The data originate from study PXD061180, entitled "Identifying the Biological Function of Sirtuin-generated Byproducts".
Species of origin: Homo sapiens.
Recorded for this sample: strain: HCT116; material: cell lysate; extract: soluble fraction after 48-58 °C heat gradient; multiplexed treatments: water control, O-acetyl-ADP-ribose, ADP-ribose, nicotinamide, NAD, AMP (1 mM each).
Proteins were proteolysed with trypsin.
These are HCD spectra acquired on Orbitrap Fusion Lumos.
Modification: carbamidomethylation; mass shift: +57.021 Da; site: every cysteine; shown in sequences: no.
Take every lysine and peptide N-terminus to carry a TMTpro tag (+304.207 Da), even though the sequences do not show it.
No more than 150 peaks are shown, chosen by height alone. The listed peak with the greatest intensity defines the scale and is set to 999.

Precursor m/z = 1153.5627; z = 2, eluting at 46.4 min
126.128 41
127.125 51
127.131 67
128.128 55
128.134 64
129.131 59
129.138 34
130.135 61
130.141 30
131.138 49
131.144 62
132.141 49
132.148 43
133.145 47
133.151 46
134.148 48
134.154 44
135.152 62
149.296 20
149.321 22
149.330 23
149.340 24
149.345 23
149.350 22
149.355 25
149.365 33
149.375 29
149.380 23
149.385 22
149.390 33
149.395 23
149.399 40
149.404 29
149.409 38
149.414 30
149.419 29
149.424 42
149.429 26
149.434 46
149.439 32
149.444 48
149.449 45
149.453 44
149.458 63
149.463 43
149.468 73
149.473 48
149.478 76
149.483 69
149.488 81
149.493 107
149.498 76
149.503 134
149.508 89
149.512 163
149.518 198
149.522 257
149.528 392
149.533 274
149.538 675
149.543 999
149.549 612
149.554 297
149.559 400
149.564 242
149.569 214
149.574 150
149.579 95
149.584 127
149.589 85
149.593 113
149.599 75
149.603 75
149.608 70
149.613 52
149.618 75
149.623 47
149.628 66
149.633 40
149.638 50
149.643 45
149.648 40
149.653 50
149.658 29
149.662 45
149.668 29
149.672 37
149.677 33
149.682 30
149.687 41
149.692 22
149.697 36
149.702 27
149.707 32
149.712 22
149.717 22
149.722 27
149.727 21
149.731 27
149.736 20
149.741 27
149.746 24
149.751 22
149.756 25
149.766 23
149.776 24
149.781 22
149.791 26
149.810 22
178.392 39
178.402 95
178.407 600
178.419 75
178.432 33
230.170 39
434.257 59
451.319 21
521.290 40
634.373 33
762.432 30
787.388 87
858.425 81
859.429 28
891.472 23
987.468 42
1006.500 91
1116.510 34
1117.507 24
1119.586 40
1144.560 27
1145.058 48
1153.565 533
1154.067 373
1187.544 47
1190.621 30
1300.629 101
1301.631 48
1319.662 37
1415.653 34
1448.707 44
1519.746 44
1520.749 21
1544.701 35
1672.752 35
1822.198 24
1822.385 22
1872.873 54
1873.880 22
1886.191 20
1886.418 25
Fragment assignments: 1153.57 prec++, 1154.07 prec++ 13C, 1300.63 y12, 1006.50 b6, 787.39 y7, 858.43 y8, 127.13 tag reporter, 128.13 tag reporter, 131.14 tag reporter, 135.15 tag reporter, 130.14 tag reporter, 434.26 b1, 129.13 tag reporter, 128.13 tag reporter, 1872.87 y17, 127.13 tag reporter, 132.14 tag reporter, 131.14 tag reporter, 1145.06 prec-NH3++, 1301.63 y12 13C, 134.15 tag reporter, 1187.54 y11, 133.15 tag reporter, 133.15 tag reporter, 134.15 tag reporter, 1448.71 b10, 1519.75 b11, 132.15 tag reporter, 987.47 y9, 126.13 tag reporter, 1119.59 b7, 521.29 b2, 1319.66 b9, 1544.70 y14, 1672.75 y15, 1116.51 y10, 129.14 tag reporter, 1415.65 y13, 634.37 b3, 1190.62 b8, 130.14 tag reporter, 762.43 b4, 859.43 y8 13C, 1144.56 prec-H2O++, 1117.51 y10 13C, 891.47 b5, 1873.88 y17 13C, 1520.75 b11 13C
Suggested sequence: ESIQEDLAEEAPCLQGGR (confidence 0.90)
Mods: only the fixed ones; Formula: C89[13C]7H157N25[15N]2O36S; Monoisotopic mass: 2305.1181 Da; Error: -3.1 ppm; Share of listed intensity explained: 25%; Bond coverage: 11 of 17; From protein: Phosphatidylinositol 3,4,5-trisphosphate 5-phosphatase 2 (INPPL1, O15357); Residues: 1175-1192; Measured neutral mass: 2305.111 Da